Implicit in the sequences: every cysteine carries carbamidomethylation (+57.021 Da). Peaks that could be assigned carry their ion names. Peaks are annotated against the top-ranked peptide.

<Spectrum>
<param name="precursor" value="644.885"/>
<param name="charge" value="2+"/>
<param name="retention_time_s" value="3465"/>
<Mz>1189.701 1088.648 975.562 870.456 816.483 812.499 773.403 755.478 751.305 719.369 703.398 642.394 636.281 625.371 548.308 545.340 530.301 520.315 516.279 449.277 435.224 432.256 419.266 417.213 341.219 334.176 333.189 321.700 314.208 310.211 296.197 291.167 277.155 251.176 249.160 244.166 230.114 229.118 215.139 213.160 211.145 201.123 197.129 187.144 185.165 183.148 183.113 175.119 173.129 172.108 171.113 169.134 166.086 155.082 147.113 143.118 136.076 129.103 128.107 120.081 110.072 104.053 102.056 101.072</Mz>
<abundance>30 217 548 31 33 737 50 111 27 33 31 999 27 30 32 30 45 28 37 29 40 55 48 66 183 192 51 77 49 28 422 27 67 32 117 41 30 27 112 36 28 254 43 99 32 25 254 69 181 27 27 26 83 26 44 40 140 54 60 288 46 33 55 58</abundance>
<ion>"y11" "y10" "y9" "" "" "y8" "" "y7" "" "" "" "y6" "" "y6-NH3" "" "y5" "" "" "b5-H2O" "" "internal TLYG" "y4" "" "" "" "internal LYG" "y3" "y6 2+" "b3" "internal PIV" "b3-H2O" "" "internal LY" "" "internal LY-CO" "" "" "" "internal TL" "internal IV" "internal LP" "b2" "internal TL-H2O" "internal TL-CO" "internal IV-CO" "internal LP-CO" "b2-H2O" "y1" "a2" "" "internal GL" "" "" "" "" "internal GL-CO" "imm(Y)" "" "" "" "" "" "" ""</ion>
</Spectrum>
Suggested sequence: VTLYGLPIVASR
ID confidence: secure, 99%
Modifications: none
Formula: C60H101N15O16
Explained intensity: 76%
Backbone bonds with an ion: 10 of 11
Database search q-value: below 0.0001
Protein match: RNA helicase (hrpA, A0A6L9JGR8)
Protein positions: 669-680

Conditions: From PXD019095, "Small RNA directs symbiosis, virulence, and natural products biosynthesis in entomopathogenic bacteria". Sample from Photorhabdus laumondii. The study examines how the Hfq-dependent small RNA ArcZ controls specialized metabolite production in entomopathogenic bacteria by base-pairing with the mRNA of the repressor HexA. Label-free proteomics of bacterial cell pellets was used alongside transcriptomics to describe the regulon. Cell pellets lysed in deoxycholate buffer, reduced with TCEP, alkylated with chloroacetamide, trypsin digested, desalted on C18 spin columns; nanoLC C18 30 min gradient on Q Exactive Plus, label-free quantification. Digest: trypsin.